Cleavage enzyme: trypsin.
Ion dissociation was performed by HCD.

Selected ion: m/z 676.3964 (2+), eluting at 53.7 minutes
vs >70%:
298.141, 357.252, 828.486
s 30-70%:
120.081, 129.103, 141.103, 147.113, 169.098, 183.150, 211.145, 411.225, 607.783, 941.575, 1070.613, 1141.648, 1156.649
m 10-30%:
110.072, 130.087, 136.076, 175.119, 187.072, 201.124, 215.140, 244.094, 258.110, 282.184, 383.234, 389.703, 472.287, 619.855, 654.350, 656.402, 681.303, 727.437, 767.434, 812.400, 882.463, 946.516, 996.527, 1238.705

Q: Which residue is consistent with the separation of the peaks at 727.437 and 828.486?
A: Gap: 101.049 | Match: threonine (T) | Residue mass: 101.048

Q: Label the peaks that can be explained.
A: 129.10 = y1-H2O; 130.09 = y1-NH3; 141.10 = int. PA-CO; 147.11 = y1; 169.10 = int. PA; 183.15 = a2; 211.15 = b2; 215.14 = int. IT; 282.18 = b3; 298.14 = int. PAE; 357.25 = y3; 411.23 = b4; 619.86 = y12²⁺; 656.40 = y6; 727.44 = y7; 767.43 = b8; 828.49 = y8; 941.58 = y9; 1070.61 = y10; 1141.65 = y11; 1238.71 = y12

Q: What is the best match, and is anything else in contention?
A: IPAEITAALDPIK
Confidence in the match: 0.99

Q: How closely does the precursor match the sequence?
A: The calculated value is m/z 676.3952, and the resulting error is +1.8 ppm.

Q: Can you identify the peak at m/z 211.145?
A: m/z 211.145 is identified as b2, representing the first 2 residues (IP), charge 1+.

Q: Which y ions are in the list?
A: y1, y3, y6, y7, y8, y9, y10, y11 and y12.

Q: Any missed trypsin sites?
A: No missed sites.